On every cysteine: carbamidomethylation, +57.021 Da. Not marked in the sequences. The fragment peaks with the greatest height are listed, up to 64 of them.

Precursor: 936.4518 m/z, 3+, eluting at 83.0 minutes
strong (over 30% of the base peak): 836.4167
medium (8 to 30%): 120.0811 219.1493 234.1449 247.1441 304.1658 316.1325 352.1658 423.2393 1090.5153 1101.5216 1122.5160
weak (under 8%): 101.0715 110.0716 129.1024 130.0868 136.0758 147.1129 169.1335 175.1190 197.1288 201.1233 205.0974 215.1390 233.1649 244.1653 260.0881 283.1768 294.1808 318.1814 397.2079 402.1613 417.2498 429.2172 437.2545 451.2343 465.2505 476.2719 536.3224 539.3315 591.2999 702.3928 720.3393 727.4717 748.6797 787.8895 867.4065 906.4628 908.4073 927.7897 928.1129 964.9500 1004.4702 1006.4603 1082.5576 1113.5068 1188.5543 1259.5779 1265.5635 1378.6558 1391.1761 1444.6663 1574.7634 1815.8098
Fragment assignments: [(101.0715, "immonium Q"), (110.0716, "immonium H"), (120.0811, "immonium F"), (129.1024, "y1-H2O"), (130.0868, "y1-NH3"), (147.1129, "y1"), (219.1493, "a2"), (234.1449, "y2"), (247.1441, "b2"), (304.1658, "b3"), (316.1325, "int(PAM(+15.99))"), (318.1814, "int(GFL)"), (352.1658, "int(FGF)"), (423.2393, "a4"), (429.2172, "int(LPAM(+15.99))"), (451.2343, "b4"), (465.2505, "int(FGFL)"), (476.2719, "y4"), (591.2999, "y5"), (720.3393, "y6"), (867.4065, "y7"), (908.4073, "y17^2+"), (964.9500, "y18^2+"), (1004.4702, "y8"), (1090.5153, "y21-CH4SO^2+"), (1101.5216, "y9"), (1113.5068, "y21-H2O^2+"), (1122.5160, "y21^2+"), (1188.5543, "y10"), (1444.6663, "y13"), (1815.8098, "y17")]
Sequences that fit: {"VFGFLPAM(+15.99)IGGQEGQASPHFEDLESK": "99%"}
Molecular formula: C126H187N31O40S
Monoisotopic mass: 2806.3272 Da
Mass error: +2.3 ppm
Matched intensity: 51%
Bonds covered: 16 of 25
From protein: Unconventional myosin-VIIb (MYO7B, Q6PIF6)
Location: 918-943
Protein's organism: Homo sapiens

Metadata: Sample: Homo sapiens. Proteolysis was carried out with trypsin. Fragmented using HCD.